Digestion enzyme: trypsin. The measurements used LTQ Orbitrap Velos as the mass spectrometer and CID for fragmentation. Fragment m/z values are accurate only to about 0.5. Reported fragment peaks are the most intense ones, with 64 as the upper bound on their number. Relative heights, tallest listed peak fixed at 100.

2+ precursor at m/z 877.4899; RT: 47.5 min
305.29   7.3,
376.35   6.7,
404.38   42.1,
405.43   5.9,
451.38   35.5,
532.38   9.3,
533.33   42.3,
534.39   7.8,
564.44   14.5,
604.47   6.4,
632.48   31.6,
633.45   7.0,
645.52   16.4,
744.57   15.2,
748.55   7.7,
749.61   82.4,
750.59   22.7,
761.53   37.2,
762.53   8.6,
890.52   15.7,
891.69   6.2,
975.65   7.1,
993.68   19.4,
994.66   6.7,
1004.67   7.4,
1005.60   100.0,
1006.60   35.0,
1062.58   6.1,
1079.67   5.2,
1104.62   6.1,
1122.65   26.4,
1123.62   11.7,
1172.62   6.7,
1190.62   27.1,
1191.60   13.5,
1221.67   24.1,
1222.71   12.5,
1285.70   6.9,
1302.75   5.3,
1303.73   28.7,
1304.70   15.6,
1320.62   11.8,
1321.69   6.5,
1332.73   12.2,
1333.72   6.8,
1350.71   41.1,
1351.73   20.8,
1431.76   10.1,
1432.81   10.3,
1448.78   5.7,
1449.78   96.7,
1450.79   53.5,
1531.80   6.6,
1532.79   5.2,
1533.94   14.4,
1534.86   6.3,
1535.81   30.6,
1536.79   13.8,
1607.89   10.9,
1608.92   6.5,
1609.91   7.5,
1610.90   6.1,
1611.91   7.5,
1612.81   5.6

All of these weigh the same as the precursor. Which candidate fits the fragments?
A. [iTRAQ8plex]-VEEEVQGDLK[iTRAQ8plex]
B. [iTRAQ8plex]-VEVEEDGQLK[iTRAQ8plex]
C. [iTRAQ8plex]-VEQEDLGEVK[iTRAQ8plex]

[iTRAQ8plex]-VEVEEDGQLK[iTRAQ8plex] (B). Tally of matched b and y ions: 9 for A, 16 for B and 6 for C.

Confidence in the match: 0.99
Ion assignments:
376.35	a1
404.38	b1
405.43	b1 iso1
451.38	y1
533.33	b2
534.39	b2 iso1
564.44	y2
604.47	a3
632.48	b3
633.45	b3 iso1
749.61	y4
750.59	y4 iso1
761.53	b4
762.53	b4 iso1
890.52	b5
891.69	b5 iso1
975.65	y6-H2O
993.68	y6
994.66	y6 iso1
1005.60	b6
1006.60	b6 iso1
1062.58	b7
1104.62	y7-H2O
1122.65	y7
1123.62	y7 iso1
1172.62	b8-H2O
1190.62	b8
1191.60	b8 iso1
1221.67	y8
1222.71	y8 iso1
1285.70	b9-H2O
1303.73	b9
1304.70	b9 iso1
1332.73	y9-H2O
1350.71	y9
1351.73	y9 iso1